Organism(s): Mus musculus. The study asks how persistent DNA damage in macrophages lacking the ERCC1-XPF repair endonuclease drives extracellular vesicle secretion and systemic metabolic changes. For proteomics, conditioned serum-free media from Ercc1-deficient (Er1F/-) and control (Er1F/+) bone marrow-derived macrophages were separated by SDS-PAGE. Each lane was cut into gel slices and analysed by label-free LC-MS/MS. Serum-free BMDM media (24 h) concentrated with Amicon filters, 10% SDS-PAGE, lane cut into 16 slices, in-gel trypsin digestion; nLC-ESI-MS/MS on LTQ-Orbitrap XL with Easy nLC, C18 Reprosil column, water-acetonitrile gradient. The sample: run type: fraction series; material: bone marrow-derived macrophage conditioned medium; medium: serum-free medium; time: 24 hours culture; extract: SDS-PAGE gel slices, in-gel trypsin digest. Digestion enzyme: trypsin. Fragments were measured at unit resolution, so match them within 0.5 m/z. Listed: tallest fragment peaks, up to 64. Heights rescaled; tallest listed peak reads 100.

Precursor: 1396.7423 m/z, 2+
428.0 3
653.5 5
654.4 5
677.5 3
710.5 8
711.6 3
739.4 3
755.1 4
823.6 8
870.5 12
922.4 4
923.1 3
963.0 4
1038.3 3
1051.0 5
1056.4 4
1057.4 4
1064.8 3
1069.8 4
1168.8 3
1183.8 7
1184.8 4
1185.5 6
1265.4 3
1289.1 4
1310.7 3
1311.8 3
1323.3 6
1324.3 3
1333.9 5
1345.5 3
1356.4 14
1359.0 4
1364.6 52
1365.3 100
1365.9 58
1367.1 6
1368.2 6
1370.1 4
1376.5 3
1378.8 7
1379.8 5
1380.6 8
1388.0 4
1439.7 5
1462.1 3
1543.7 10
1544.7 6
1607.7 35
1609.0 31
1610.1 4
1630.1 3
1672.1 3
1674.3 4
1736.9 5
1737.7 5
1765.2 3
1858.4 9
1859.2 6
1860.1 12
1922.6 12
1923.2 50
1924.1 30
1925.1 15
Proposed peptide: AQVEIITDGEEPAEM(+15.99)IQVLGPKPALK
Estimated probability: 99%
Modified residues: oxidation on M15
Theoretical neutral mass: 2791.4677 Da
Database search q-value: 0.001
Neutral mass: 2791.470 Da
Residues whose order the peaks leave open: A1-D8, G9-E10, P12-E14, M15-V18, P21-K26
Identified fragments: 653.5 is y6 | 710.5 is y7 | 711.6 is y7 isotope | 823.6 is y8 | 870.5 is b8 | 1056.4 is b10 | 1185.5 is b11 | 1310.7 is y12 | 1607.7 is y15 | 1736.9 is y16 | 1923.2 is y18 | 1924.1 is y18 isotope